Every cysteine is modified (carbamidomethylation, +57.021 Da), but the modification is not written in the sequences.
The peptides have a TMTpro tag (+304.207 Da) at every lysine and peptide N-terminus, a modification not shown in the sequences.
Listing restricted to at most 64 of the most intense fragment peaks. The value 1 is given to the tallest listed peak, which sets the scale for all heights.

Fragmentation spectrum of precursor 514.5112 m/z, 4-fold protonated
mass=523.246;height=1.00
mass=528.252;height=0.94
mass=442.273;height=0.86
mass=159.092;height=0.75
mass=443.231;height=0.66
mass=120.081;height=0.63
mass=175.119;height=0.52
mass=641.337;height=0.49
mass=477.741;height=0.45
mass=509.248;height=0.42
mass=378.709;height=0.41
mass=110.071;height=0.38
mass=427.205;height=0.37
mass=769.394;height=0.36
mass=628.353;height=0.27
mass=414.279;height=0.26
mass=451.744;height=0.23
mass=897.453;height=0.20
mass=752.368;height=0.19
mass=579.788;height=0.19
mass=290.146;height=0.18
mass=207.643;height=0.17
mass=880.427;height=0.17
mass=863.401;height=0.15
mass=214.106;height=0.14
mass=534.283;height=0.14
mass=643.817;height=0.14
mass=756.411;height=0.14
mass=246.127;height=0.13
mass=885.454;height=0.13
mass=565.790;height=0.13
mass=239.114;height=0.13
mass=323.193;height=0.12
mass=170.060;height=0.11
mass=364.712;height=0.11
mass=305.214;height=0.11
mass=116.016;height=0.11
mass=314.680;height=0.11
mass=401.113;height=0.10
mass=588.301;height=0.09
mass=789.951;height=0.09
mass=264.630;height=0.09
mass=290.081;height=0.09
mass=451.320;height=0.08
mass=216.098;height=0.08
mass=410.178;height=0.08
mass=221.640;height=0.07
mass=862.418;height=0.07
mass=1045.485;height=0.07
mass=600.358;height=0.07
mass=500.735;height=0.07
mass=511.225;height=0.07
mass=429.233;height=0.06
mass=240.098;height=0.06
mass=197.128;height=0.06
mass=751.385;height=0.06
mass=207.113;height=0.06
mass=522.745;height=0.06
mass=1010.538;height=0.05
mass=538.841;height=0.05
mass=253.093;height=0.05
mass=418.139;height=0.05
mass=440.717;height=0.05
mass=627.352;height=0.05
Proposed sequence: HWQECIQQLTHDR, probability 0.99
Modifications: only the fixed ones
Chemical formula: C82[13C]7H136N26[15N]2O26S
Precursor error: +3.9 ppm
Cleavages seen: 12 of 12
From protein: Lysosomal-trafficking regulator (Lyst, P97412)
Position in protein: 2909-2921
Species: Mus musculus
Precursor neutral mass: 2054.016 Da
Residues whose order the peaks leave open: none
Peaks accounted for:
- 175.119: y1
- 290.146: y2
- 427.205: y3
- 214.106: y3^2+
- 528.252: y4
- 264.630: y4^2+
- 641.337: y5
- 769.394: y6
- 897.453: y7
- 1010.538: y8
- 442.273: b1
- 221.640: b1^2+
- 628.353: b2
- 314.680: b2^2+
- 756.411: b3
- 378.709: b3^2+
- 885.454: b4
- 443.231: b4^2+
- 1045.485: b5
- 523.246: b5^2+
- 579.788: b6^2+
- 643.817: b7^2+
- 410.178: y3-NH3
- 511.225: y4-NH3
- 751.385: y6-H2O
- 752.368: y6-NH3
- 880.427: y7-NH3
- 440.717: y7-NH3^2+
- 414.279: a1
- 600.358: a2
- 239.114: internal TH
- 253.093: internal HD
- 290.081: internal EC
- 418.139: internal QEC
- 110.071: Imm-H
- 159.092: Imm-W
- 305.214: cleaved tag

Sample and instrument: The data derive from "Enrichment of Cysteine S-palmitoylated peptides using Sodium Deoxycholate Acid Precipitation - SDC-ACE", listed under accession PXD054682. Organisms in this study: Acyrthosiphon pisum and Mus musculus. Protease for the digest: trypsin. Peptides were fragmented with HCD.